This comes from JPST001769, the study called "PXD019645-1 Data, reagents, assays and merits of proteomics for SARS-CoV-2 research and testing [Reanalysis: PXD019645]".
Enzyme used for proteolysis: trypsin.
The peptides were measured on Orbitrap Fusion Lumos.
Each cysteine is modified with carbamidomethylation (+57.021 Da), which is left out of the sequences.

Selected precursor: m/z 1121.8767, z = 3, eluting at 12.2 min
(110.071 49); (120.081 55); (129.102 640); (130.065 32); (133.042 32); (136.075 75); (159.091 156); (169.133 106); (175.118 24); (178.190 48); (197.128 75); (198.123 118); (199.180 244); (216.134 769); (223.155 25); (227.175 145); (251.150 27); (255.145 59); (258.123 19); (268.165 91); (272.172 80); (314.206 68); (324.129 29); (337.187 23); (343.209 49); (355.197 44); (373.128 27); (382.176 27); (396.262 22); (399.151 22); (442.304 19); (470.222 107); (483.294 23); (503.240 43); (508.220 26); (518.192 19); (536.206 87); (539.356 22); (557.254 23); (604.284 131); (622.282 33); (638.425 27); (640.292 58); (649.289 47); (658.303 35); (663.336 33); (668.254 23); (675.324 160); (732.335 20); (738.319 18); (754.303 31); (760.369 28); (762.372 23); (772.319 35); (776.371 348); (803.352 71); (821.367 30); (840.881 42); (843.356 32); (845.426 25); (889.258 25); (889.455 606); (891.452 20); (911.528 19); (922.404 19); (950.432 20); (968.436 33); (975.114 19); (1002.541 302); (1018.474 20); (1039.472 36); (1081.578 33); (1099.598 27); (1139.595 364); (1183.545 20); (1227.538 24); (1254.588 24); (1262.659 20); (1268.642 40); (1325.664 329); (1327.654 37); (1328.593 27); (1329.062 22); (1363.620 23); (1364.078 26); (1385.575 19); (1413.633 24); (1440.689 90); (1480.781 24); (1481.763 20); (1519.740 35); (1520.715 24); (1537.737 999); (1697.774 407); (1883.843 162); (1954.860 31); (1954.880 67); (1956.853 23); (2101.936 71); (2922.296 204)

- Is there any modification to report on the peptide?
  No, there is none to report.

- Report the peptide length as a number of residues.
  30 amino acid residues.

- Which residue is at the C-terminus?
  Arginine, written R.

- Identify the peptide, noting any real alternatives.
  {"LISKPVASDSTYFAWCPDGEHILTATCAPR": 0.99}

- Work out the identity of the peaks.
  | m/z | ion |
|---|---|
| 1537.74 | y14 |
| 216.13 | internal SK |
| 889.46 | y8 |
| 1697.77 | y15 |
| 1139.60 | y10 |
| 776.37 | y7 |
| 1325.66 | y12 |
| 1002.54 | y9 |
| 199.18 | a2 |
| 2922.30 | y26 |
| 1883.84 | y16 |
| 675.32 | y6 |
| 159.09 | imm. W |
| 227.18 | b2 |
| 604.28 | y5 |
| 198.12 | internal SK-H2O |
| 470.22 | internal PVASD |
| 169.13 | internal PV-CO |
| 268.17 | internal PVA |
| 1440.69 | y13 |
| 272.17 | y2 |
| 136.08 | imm. Y |
| 197.13 | internal PV |
| 2101.94 | y18 |
| 314.21 | b3 |
| 1954.88 | y17 |
| 255.15 | y2-NH3 |
| 120.08 | imm. F |
| 110.07 | imm. H |
| 343.21 | y3 |
| 355.20 | internal PVAS |
| 503.24 | y4 |
| 840.88 | y15-NH3(2+) |
| 1268.64 | y11 |
| 1519.74 | y14-H2O |
| 658.30 | y6-NH3 |
| 663.34 | y12(2+) |
| 1081.58 | b11-H2O |
| 133.04 | imm. C(cam) |
| 324.13 | internal GEH |
| 760.37 | y14-H2O(2+) |
| 638.43 | b6 |
| 1099.60 | b11 |
| 251.15 | internal HI |
| 382.18 | internal YFA |
| 223.16 | internal HI-CO |
| 1520.72 | y14-NH3 |
| 175.12 | y1 |
| 1480.78 | b14 |
| 557.25 | internal PVASDS |
| 1363.62 | y24(2+) |
| 396.26 | internal KPVA |
| 539.36 | b5 |
| 399.15 | internal PDGE |
| 1262.66 | b12 |
| 1183.55 | y20(2+) |
| 911.53 | b9 |
| 258.12 | internal AW |
| 442.30 | b4 |

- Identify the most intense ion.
  At m/z 1537.737 the ion is y14, which denotes the last 14 residues (PDGEHILTATCAPR), charge 1+.

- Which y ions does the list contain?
  y1, y2, y3, y4, y5, y6, y7, y8, y9, y10, y11, y12, y13, y14, y15, y16, y17, y18, y20, y24 and y26.

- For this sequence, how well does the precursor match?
  Computed m/z 1121.8761, giving +0.6 ppm error.

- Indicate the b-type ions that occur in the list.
  b2, b3, b4, b5, b6, b9, b11, b12 and b14.